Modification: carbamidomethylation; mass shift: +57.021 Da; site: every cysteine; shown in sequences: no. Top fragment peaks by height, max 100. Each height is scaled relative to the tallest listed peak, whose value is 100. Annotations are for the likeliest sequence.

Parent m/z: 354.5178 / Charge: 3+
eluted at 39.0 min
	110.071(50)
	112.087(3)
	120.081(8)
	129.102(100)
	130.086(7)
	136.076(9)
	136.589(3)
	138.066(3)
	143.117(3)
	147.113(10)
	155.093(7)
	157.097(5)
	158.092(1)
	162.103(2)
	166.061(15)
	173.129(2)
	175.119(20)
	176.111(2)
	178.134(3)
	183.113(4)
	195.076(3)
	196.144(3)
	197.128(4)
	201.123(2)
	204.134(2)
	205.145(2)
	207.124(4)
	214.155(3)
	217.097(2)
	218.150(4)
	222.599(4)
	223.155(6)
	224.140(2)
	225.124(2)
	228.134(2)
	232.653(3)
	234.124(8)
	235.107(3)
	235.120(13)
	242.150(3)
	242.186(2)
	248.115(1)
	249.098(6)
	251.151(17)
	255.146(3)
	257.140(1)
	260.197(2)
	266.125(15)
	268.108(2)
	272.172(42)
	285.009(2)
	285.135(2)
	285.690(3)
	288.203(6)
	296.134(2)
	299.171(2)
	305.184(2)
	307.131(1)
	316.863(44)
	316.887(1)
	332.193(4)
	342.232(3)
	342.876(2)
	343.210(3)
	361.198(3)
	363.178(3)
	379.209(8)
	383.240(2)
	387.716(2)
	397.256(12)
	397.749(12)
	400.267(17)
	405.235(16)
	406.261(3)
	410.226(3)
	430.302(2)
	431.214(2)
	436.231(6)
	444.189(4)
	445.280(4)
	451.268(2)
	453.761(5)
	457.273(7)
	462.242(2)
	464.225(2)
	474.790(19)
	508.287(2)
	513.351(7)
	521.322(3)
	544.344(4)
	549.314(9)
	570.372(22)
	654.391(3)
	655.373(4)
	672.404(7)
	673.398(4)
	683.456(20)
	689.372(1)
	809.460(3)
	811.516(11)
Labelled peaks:
110.071,imm. H
112.087,imm. R-NH3
136.076,imm. Y
158.092,y1-NH3
173.129,a2
175.119,y1
183.113,b2-H2O
201.123,b2
288.203,y2
431.214,y7 2+
451.268,y3
508.287,y4
Rank 1: SLHESGYIR (0.90)
Modifications: none; Formula: C46H72N14O15; Error: +1.3 ppm; Matched intensity: 14%; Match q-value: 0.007; Protein's organism: Dehalobacter restrictus

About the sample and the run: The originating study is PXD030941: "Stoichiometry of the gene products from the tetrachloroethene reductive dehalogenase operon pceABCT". Species of origin: Dehalobacter restrictus. Proteolytic enzyme: trypsin. The instrument in this experiment was Orbitrap Exploris 480; ions were fragmented by HCD.